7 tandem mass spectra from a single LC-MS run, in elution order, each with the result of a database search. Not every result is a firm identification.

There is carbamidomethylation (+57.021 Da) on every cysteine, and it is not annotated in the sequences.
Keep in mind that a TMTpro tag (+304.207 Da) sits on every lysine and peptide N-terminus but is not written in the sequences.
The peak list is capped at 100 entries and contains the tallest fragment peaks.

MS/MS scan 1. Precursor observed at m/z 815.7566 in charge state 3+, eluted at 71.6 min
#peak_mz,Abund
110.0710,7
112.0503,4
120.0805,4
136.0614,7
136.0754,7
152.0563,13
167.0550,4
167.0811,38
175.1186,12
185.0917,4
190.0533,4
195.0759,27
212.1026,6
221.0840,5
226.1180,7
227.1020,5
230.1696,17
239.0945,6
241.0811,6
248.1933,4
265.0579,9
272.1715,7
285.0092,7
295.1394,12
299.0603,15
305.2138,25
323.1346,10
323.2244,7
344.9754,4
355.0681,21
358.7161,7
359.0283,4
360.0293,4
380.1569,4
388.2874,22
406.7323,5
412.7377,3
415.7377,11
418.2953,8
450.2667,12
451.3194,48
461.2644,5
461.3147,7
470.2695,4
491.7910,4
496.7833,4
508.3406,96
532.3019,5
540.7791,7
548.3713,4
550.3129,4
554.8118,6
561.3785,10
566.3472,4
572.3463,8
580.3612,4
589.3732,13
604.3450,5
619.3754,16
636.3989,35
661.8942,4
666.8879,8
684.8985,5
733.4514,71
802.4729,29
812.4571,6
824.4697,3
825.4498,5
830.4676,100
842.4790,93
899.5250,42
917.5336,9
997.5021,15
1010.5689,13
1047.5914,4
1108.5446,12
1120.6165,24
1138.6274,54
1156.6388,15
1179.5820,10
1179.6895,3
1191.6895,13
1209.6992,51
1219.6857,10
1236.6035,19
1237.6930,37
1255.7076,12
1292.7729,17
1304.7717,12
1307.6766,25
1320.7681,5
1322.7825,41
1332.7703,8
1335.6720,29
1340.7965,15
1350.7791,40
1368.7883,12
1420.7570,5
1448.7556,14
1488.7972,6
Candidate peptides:
#1 RGAPSS[Phospho]PAAGVLPS[Phospho]PQGK - 85%
#2 RGAPS[Phospho]SPAAGVLPS[Phospho]PQGK - 10%
The site of the modification is ambiguous.
Modified residues: phosphorylation on S6 and phosphorylation on S14
Fragment annotation for the first candidate:
451.3194	y1
508.3406	y2
636.3989	y3
733.4514	y4
997.5021	y6
461.3147	b1
589.3732	b3
1108.5446	b8
1179.5820	b9
1236.6035	b10
1335.6720	b11
1448.7556	b12
619.3754	y3-NH3
358.7161	y4-NH3++
802.4729	y5-H3PO4
899.5250	y6-H3PO4
450.2667	y6-H3PO4++
572.3463	b3-NH3
842.4790	b6-H3PO4
470.2695	b7-H3PO4++
1010.5689	b8-H3PO4
1138.6274	b10-H3PO4
1237.6930	b11-H3PO4
1350.7791	b12-H3PO4
561.3785	a3
1307.6766	a11
1420.7570	a12
167.0811	internal PS-H2O
185.0917	internal PS
226.1180	internal PQ
265.0579	internal S[Phospho]P
305.2138	intact tag

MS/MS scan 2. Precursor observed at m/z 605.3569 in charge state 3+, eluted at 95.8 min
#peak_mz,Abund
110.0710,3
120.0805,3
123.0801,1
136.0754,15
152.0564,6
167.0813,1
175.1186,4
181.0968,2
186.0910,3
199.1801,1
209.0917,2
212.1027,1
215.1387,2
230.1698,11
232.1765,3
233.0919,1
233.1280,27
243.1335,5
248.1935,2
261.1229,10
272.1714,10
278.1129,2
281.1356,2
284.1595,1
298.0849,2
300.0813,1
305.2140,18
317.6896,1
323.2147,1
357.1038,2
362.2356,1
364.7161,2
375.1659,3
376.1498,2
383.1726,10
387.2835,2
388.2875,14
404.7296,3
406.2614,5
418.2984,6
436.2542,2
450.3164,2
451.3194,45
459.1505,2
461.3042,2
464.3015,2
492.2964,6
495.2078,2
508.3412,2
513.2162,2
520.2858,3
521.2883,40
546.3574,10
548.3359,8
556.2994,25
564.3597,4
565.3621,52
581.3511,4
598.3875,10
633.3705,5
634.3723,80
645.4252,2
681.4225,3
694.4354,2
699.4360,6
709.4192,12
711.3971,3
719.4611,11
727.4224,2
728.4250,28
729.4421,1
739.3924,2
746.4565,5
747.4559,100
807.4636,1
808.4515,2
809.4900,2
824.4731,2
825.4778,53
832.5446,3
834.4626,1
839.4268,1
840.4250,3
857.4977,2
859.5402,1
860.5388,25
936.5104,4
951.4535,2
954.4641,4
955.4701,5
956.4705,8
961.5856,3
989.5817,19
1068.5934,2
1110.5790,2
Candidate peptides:
#1 TDLLLEPYNK - 99%
Modified residues: only the fixed ones; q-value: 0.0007
Fragment annotation:
451.3194	y1
565.3621	y2
728.4250	y3
364.7161	y3++
825.4778	y4
406.2614	b1
521.2883	b2
634.3723	b3
747.4559	b4
860.5388	b5
989.5817	b6
548.3359	y2-NH3
711.3971	y3-NH3
807.4636	y4-H2O
808.4515	y4-NH3
404.7296	y4-NH3++
936.5104	y5-H2O
729.4421	b4-H2O
719.4611	a4
832.5446	a5
961.5856	a6
215.1387	internal LE-CO
233.1280	internal PY-CO
243.1335	internal LE
261.1229	internal PY
278.1129	internal YN
375.1659	internal PYN
136.0754	imm Y
305.2140	intact tag

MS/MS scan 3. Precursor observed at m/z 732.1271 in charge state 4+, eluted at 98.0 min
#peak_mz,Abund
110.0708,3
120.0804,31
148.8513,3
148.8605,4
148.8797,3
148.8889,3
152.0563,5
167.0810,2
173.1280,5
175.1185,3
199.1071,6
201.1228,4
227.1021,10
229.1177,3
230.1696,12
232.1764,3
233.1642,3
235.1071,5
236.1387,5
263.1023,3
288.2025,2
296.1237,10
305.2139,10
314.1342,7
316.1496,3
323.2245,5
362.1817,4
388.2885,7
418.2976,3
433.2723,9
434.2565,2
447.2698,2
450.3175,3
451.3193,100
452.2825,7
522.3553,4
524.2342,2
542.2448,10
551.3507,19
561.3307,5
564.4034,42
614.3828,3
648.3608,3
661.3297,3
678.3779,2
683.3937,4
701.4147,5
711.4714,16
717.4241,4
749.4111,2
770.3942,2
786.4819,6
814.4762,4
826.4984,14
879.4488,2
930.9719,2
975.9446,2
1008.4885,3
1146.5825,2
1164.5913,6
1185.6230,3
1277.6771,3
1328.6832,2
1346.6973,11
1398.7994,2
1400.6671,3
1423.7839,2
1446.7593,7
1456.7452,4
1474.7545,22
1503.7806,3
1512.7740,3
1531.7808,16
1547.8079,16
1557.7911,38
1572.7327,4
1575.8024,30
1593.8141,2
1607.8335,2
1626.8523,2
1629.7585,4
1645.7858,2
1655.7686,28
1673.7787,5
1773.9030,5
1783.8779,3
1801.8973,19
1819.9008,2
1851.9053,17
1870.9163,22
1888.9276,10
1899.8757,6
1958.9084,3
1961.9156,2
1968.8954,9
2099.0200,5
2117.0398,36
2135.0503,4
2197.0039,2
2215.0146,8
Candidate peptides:
#1 QQSTGSDRLS[Phospho]QTPESLDFLK - 95%
Modified residues: phosphorylation on S10; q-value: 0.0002
Fragment annotation:
451.3193	y1
564.4034	y2
711.4714	y3
826.4984	y4
433.2723	b1
561.3307	b2
648.3608	b3
749.4111	b4
1008.4885	b7
1164.5913	b8
1277.6771	b9
1572.7327	b11
1673.7787	b12
1899.8757	b14
2215.0146	b17
1146.5825	b8-H2O
1346.6973	b10-H3PO4
1474.7545	b11-H3PO4
1575.8024	b12-H3PO4
1655.7686	b12-H2O
1801.8973	b14-H3PO4
1888.9276	b15-H3PO4
1968.8954	b15-H2O
2117.0398	b17-H3PO4
2197.0039	b17-H2O
1645.7858	a12
173.1280	internal SL-CO
199.1071	internal TP
201.1228	internal SL
227.1021	internal PE
229.1177	internal LD
235.1071	internal DF-CO
263.1023	internal DF
296.1237	internal PES-H2O
314.1342	internal PES
316.1496	internal SLD
542.2448	internal PESLD
120.0804	imm F
305.2139	intact tag

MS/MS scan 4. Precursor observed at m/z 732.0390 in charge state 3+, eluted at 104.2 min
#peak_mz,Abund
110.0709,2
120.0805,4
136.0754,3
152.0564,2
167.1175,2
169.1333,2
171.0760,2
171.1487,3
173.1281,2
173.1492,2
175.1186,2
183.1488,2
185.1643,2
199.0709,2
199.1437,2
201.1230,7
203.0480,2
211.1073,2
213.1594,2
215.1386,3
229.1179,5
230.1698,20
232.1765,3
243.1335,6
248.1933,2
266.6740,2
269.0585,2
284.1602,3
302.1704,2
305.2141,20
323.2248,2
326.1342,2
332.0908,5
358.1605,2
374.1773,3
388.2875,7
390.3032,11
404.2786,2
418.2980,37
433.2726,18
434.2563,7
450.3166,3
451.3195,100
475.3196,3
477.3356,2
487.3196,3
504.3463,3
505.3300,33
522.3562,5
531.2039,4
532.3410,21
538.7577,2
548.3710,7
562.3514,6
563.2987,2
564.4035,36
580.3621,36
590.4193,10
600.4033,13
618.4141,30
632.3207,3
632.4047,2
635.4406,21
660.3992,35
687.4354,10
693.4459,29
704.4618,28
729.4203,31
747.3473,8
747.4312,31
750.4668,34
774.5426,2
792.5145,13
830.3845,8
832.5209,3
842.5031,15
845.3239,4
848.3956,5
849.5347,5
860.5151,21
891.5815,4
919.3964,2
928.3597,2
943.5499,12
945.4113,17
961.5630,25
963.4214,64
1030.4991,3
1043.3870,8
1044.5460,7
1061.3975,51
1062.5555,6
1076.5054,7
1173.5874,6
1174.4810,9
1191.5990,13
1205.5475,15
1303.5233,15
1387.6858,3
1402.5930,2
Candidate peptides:
#1 EES[Phospho]DTDLEVVLEK - 99%
Modified residues: phosphorylation on S3; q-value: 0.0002
Fragment annotation:
451.3195	y1
580.3621	y2
693.4459	y3
792.5145	y4
891.5815	y5
434.2563	b1
563.2987	b2
845.3239	b4
1061.3975	b6
1174.4810	b7
1303.5233	b8
1402.5930	b9
562.3514	y2-H2O
632.3207	b3-H3PO4
747.3473	b4-H3PO4
848.3956	b5-H3PO4
928.3597	b5-H2O
963.4214	b6-H3PO4
1043.3870	b6-H2O
1076.5054	b7-H3PO4
1205.5475	b8-H3PO4
358.1605	internal DLE
305.2141	intact tag

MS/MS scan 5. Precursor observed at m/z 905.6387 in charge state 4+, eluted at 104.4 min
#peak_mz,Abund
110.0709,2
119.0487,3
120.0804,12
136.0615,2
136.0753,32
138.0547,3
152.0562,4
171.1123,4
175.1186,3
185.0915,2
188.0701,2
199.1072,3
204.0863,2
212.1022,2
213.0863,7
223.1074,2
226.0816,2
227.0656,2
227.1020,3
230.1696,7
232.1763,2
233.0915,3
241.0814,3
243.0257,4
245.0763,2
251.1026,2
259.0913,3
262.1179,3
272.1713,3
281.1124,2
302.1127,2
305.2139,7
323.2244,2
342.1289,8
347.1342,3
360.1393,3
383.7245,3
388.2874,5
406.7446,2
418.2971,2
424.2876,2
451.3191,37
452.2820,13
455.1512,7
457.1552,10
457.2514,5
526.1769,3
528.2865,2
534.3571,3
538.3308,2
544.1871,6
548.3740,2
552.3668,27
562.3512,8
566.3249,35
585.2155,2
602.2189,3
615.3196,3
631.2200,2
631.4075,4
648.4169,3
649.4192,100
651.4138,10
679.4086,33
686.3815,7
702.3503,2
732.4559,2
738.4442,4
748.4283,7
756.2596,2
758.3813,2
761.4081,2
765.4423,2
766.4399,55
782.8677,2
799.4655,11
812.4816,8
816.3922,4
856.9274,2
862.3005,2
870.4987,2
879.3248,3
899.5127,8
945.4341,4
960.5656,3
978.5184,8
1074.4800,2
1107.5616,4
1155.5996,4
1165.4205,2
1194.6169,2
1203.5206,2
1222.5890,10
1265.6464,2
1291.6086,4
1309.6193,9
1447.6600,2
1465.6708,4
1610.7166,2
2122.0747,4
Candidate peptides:
#1 FNISPDEDSSS[Phospho]YS[Phospho]SNSDFNYSYPTK - 10%
#2 FNISPDEDSSS[Phospho]YSS[Phospho]NSDFNYSYPTK - 5%
#3 FNISPDEDSSS[Phospho]YSSNS[Phospho]DFNYSYPTK - 5%
#4 FNISPDEDSS[Phospho]SYS[Phospho]SNSDFNYSYPTK - 5%
The site of the modification is ambiguous.
Fragment annotation for the first candidate:
451.3191	y1
552.3668	y2
649.4192	y3
812.4816	y4
406.7446	y4++
899.5127	y5
452.2820	b1
566.3249	b2
679.4086	b3
766.4399	b4
978.5184	b6
1107.5616	b7
1222.5890	b8
1309.6193	b9
534.3571	y2-H2O
631.4075	y3-H2O
748.4283	b4-H2O
1291.6086	b9-H2O
1465.6708	b11-H3PO4
424.2876	a1
538.3308	a2
651.4138	a3
738.4442	a4
171.1123	internal PT-CO
185.0915	internal SP
199.1072	internal PT
213.0863	internal PD
223.1074	internal YS-CO
227.0656	internal DE-H2O
233.0915	internal YS-H2O
245.0763	internal DE
251.1026	internal YS
262.1179	internal FN
342.1289	internal PDE
457.1552	internal PDED
544.1871	internal PDEDS
631.2200	internal PDEDSS
120.0804	imm F
136.0753	imm Y
305.2139	intact tag

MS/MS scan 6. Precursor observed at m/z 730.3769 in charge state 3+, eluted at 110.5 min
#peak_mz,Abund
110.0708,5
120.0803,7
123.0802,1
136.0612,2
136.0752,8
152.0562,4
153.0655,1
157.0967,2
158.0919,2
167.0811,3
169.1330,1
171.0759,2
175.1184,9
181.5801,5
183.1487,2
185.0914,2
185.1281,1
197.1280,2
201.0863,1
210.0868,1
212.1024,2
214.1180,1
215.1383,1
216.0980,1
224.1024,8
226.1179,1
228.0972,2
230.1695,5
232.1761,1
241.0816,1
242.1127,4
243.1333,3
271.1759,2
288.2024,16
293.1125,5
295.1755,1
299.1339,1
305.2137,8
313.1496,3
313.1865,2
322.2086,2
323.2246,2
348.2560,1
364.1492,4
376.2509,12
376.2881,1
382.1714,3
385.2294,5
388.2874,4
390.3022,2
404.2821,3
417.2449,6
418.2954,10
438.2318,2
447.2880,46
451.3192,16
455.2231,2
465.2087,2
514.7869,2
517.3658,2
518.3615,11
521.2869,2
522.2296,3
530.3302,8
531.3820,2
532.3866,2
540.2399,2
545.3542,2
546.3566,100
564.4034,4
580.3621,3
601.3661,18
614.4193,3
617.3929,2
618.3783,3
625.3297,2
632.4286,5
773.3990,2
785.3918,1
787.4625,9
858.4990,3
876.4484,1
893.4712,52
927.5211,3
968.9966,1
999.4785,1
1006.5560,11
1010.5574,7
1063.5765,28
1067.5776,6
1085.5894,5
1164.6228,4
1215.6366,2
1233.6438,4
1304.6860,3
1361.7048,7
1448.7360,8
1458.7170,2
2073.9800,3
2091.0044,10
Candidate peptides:
#1 AAVPSGAS[Phospho]TGIYEALELR - 98%
Modified residues: phosphorylation on S8; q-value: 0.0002
Fragment annotation:
175.1184	y1
288.2024	y2
417.2449	y3
530.3302	y4
601.3661	y5
893.4712	y7
1006.5560	y8
1063.5765	y9
1164.6228	y10
376.2509	b1
447.2880	b2
546.3566	b3
787.4625	b6
858.4990	b7
158.0919	y1-NH3
271.1759	y2-NH3
876.4484	y7-NH3
438.2318	y7-H2O++
1233.6438	y11-H3PO4
1304.6860	y12-H3PO4
1361.7048	y13-H3PO4
1448.7360	y14-H3PO4
773.3990	y15-H3PO4++
927.5211	b8-H3PO4
1085.5894	b10-H3PO4
348.2560	a1
518.3615	a3
157.0967	internal PS-CO
167.0811	internal PS-H2O
169.1330	internal VP-CO
185.0914	internal PS
185.1281	internal AL
197.1280	internal VP
201.0863	internal EA
215.1383	internal LE-CO
216.0980	internal SGA
224.1024	internal PSG-H2O
242.1127	internal PSG
243.1333	internal LE
293.1125	internal YE
313.1496	internal PSGA
364.1492	internal YEA
136.0752	imm Y
305.2137	intact tag

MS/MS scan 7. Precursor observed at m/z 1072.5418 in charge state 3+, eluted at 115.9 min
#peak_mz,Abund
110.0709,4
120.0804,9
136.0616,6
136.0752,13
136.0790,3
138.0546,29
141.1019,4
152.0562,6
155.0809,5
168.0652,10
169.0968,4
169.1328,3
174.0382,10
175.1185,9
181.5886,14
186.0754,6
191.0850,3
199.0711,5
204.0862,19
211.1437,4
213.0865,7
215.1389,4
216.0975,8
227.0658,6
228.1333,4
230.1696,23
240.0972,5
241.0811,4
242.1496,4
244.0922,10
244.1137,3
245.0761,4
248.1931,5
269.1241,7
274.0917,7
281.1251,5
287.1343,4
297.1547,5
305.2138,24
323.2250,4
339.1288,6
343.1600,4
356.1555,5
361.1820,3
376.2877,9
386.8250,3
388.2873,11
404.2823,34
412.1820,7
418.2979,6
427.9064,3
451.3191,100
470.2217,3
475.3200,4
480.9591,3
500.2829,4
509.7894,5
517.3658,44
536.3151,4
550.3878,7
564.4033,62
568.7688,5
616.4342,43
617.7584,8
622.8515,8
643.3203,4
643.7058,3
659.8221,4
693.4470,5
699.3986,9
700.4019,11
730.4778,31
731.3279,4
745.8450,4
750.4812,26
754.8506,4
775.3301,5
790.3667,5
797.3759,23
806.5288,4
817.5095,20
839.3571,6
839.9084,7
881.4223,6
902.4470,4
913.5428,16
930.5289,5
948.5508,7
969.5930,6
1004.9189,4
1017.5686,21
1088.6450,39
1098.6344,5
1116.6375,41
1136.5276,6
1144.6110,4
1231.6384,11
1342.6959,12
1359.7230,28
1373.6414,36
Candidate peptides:
#1 VIVNSMS[Phospho]VQDLQASQSACYWLK - 95%
Modified residues: phosphorylation on S7; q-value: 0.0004
Fragment annotation:
451.3191	y1
564.4033	y2
750.4812	y3
913.5428	y4
1144.6110	y6
1231.6384	y7
404.2823	b1
517.3658	b2
616.4342	b3
730.4778	b4
817.5095	b5
948.5508	b6
1017.5686	b7-H3PO4
1116.6375	b8-H3PO4
376.2877	a1
216.0975	internal SQ
228.1333	internal VQ
242.1496	internal LQ
244.0922	internal QD
269.1241	internal QAS-H2O
287.1343	internal QAS
343.1600	internal VQD
136.0752	imm Y
305.2138	intact tag

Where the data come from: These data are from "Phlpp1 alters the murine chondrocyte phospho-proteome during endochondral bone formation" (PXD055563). The origin of the sample is Mus musculus. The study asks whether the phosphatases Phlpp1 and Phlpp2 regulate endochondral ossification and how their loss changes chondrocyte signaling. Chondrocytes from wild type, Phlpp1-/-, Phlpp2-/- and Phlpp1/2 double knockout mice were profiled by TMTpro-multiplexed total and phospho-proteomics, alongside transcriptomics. Recorded for this sample: material: chondrocytes; extract: phosphopeptide enriched (Fe-NTA); fraction: 08. The digest was prepared with trypsin. Data acquired on Orbitrap Fusion Lumos.